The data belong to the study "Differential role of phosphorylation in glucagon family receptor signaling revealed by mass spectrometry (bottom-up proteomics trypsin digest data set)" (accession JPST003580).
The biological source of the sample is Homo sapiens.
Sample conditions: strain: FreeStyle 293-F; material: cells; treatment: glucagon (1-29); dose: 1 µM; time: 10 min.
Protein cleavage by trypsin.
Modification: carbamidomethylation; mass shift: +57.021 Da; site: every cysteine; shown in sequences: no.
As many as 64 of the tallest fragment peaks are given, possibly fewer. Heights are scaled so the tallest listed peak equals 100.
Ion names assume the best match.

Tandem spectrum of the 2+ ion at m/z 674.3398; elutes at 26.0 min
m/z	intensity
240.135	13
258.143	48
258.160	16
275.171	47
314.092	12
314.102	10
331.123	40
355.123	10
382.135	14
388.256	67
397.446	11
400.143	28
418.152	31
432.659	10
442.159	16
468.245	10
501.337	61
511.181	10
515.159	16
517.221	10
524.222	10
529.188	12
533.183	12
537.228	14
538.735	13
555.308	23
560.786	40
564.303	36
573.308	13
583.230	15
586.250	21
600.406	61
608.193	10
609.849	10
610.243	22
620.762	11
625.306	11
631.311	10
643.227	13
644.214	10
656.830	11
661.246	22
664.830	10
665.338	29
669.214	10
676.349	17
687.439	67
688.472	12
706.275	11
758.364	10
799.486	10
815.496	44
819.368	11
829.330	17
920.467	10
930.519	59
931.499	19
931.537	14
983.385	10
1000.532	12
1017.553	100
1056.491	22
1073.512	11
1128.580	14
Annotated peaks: 258.14 is y2-NH3, 275.17 is y2, 314.10 is b3-NH3, 331.12 is b3, 388.26 is y3, 400.14 is b4-H2O, 418.15 is b4, 501.34 is y4, 533.18 is b5, 564.30 is y10-H2O++, 573.31 is y10++, 600.41 is y5, 643.23 is b6-H2O, 644.21 is b6-NH3, 661.25 is b6, 665.34 is precursor-H2O++, 687.44 is y6, 815.50 is y7, 829.33 is b8-H2O, 930.52 is y8, 1000.53 is y9-NH3, 1017.55 is y9, 1056.49 is b10-NH3, 1073.51 is b10, 1128.58 is y10-NH3
Putative peptide: SDQSDQSVLIQK (secure, 99%)
PTMs: none
Chemical formula: C55H94N16O23
Theoretical neutral mass: 1346.6678 Da
Precursor error: -2.0 ppm
Intensity explained: 62%
Cleavages seen: 9 of 11
Protein: Importin-7 (IPO7, O95373)
Protein positions: 190-201
Species: Homo sapiens
Neutral mass: 1346.665 Da
Cleavage: one end was not made by the enzyme
Order taken from the database: S1-D2, Q11-K12